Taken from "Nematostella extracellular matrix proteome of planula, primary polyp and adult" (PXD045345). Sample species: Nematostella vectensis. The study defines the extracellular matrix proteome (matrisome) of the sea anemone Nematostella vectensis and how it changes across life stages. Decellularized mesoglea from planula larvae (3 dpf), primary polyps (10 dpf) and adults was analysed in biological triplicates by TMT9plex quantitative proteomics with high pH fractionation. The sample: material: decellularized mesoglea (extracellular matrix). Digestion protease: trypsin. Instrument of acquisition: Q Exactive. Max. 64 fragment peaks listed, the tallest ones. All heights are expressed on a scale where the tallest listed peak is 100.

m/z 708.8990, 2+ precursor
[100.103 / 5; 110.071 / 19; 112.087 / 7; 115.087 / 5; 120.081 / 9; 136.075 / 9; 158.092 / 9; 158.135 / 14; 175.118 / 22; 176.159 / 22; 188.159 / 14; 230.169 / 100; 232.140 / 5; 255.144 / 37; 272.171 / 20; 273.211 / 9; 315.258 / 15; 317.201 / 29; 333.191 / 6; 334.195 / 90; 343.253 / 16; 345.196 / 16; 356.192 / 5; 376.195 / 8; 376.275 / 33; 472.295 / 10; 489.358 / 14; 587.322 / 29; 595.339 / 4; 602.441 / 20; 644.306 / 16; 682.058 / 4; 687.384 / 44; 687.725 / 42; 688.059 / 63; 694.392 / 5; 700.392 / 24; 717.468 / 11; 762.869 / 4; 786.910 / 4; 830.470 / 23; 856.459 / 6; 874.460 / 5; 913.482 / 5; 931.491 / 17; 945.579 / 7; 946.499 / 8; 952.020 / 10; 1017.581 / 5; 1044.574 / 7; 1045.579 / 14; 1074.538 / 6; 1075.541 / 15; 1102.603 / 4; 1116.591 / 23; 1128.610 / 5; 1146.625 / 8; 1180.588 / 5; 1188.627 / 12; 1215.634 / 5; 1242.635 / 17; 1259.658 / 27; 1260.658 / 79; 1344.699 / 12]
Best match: (+229.16)-LEDSLSGLTPR
Assignment confidence: 99%
Chemical formula: C58[13C]4H106N15[15N]O21
Mass error: +0.8 ppm
Share of listed intensity explained: 29%
Backbone bonds with an ion: 7 of 10
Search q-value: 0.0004
Organism: Nematostella vectensis
Order not fixed by the main ion series: S4-G7
Marked peaks: 112.087: imm(R-17) | 158.092: y1-17 | 175.118: y1 | 230.169: intact tag | 255.144: y2-17 | 272.171: y2 | 315.258: a1 | 343.253: b1 | 356.192: y3-17 | 472.295: b2 | 587.322: b3 | 830.470: y8 | 856.459: b6-18 | 913.482: b7-18 | 931.491: b7 | 1044.574: b8 | 1074.538: y10